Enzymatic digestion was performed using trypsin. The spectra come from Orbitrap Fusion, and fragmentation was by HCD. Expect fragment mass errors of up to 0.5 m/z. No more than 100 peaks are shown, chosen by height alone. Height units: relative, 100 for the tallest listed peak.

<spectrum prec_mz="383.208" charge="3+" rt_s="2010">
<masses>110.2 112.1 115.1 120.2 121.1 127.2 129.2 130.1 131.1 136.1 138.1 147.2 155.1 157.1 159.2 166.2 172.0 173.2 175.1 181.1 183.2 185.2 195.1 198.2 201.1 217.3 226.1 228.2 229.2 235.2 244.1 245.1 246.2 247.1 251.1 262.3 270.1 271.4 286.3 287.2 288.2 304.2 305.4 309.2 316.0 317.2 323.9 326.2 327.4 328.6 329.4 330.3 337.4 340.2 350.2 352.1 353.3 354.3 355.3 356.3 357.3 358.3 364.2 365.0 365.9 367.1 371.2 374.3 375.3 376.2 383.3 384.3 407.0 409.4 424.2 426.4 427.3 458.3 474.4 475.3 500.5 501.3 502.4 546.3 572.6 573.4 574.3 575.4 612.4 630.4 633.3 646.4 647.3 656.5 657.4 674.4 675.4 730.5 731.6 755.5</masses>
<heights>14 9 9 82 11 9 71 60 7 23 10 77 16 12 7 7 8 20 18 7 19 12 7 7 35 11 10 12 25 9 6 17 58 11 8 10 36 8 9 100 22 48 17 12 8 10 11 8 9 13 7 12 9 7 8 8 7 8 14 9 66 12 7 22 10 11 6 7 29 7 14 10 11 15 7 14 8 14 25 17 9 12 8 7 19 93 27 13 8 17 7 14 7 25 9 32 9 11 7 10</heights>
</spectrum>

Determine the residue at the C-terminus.
Lysine, K.

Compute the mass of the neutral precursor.
With 1.00728 as the proton mass, (m/z − 1.00728) × 3 = 1146.602 Da.

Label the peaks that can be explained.
y1+ 147.2, y2+ 246.2, y3+ 375.3, y4+ 474.4, y7++ 374.3, b2+ 304.2, b3++ 201.1, b4+ 458.3, b5+ 573.4, b5++ 287.2, b6+ 674.4, y1-H2O+ 129.2, y3-H2O+ 357.3, immonium F 120.2, y3+ 13C 376.2, b5+ 13C 574.3, b6+ 13C 675.4

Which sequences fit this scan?
FRPGDTVEVK (confidence 99%)